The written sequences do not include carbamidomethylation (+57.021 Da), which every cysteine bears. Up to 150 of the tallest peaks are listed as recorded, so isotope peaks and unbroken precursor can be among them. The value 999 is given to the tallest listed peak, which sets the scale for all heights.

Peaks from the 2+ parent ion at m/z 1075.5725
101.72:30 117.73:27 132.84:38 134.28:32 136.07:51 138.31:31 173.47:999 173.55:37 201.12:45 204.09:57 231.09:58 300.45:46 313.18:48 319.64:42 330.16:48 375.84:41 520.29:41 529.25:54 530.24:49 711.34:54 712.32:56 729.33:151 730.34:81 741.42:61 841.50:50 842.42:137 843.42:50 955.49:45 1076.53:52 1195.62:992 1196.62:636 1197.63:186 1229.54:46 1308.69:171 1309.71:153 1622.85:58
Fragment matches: 741.42 (y7), 1195.62 (y11), 1308.69 (y12), 313.18 (b3), 529.25 (b5), 729.33 (b7), 842.42 (b8), 955.49 (b9), 712.32 (b7-NH3), 730.34 (b7 isotope), 843.42 (b8 isotope), 1196.62 (y11 isotope), 1197.63 (y11 2nd isotope)
First choice: IAQSEAELIPEEVPVEAGLR (confidence 0.90)
Explained intensity: 56%; Observed mass: 2149.130 Da

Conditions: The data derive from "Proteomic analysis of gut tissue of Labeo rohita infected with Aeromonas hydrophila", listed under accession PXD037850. Sample organism: Labeo rohita. Proteomic comparison of intestine tissue of Labeo rohita (rohu) infected with Aeromonas hydrophila versus PBS-injected controls, sampled 48 hours after challenge. Label-free discovery proteomics on four pooled samples per group, with targeted SRM validation. SDS lysis, FASP trypsin digestion, C18 tip cleanup; 1 ug peptides on Easy-nLC 1200 with Orbitrap Fusion, 120 min gradient, DDA, label-free quantification. Conditions of this sample: material: intestine tissue; treatment: vehicle (PBS injection); time: 48 hours post infection. Enzyme: trypsin. Tandem mass spectra were obtained on Orbitrap Fusion by means of HCD fragmentation.